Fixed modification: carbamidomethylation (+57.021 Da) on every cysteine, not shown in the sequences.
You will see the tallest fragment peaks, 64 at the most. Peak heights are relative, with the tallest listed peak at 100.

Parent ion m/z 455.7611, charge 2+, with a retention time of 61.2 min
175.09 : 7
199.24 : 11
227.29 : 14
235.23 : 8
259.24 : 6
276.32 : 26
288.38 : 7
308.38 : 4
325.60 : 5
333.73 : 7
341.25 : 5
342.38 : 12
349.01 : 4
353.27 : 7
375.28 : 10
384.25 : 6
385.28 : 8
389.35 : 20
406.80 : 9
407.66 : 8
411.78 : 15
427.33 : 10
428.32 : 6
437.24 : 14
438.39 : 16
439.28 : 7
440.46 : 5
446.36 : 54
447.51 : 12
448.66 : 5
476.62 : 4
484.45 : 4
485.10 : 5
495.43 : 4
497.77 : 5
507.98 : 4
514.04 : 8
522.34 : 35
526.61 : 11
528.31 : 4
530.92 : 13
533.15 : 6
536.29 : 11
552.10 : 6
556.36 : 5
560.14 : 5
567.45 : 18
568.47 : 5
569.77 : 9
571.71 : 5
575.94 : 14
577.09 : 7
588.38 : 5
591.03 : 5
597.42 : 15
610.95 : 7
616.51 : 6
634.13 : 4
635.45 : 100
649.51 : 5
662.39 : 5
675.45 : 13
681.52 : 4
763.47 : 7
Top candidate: FQLFISR, very high, 98%
Modified residues: none
Elemental formula: C44H67N11O10
Monoisotopic mass: 909.5072 Da
Mass error: +0.4 ppm
Residues the ladder does not order: none
Labelled peaks:
* 175.09 = y(1)+
* 375.28 = y(3)+
* 522.34 = y(4)+
* 635.45 = y(5)+
* 763.47 = y(6)+
* 276.32 = b(2)+
* 389.35 = b(3)+
* 536.29 = b(4)+
* 649.51 = b(5)+
* 259.24 = b(2)-NH3+
* 446.36 = precursor-H2O++

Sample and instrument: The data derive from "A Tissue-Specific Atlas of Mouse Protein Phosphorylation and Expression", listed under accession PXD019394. Sample: Mus musculus. Sample conditions: run type: fraction series; material: brain; extract: whole proteome, in-gel tryptic digest; fraction: 10. Cleavage enzyme: trypsin. Fragmentation: CID; instrument: LTQ Orbitrap. The fragment scans are low resolution (about ±0.5 m/z).